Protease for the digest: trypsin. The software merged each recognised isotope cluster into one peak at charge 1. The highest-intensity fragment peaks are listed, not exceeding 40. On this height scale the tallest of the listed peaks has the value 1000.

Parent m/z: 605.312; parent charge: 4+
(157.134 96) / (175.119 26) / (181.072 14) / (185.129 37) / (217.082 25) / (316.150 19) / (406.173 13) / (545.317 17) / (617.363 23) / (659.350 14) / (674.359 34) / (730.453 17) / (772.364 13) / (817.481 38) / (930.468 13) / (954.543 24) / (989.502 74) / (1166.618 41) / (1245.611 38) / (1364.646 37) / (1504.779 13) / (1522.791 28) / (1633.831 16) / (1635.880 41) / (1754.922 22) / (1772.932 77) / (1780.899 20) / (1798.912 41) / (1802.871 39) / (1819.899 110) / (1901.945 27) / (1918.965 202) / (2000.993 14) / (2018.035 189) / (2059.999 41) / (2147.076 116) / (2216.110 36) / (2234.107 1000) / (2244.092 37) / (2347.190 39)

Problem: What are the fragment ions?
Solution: a2 at 157.134; y1 at 175.119; b2 at 185.129; int SE at 217.082; int SEV at 316.150; y4 at 545.317; y5 at 674.359; y6-NH3 at 772.364; y8 at 989.502; y11 at 1364.646; y13 at 1633.831; y15-NH3 at 1802.871; y15 at 1819.899; y16-NH3 at 1901.945; y16 at 1918.965; y17-NH3 at 2000.993; y17 at 2018.035; y18 at 2147.076; y19-H2O at 2216.110; y19 at 2234.107; y20 at 2347.190

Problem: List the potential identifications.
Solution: ALSEVVGERLPYDSLDEVRDR
How sure: 0.99

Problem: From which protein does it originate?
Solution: NADH-ubiquinone oxidoreductase 75 kDa subunit, mitochondrial (LOC113507638, A0A7E5WZL6, Trichoplusia ni), residues 634 to 654.

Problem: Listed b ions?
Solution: b2.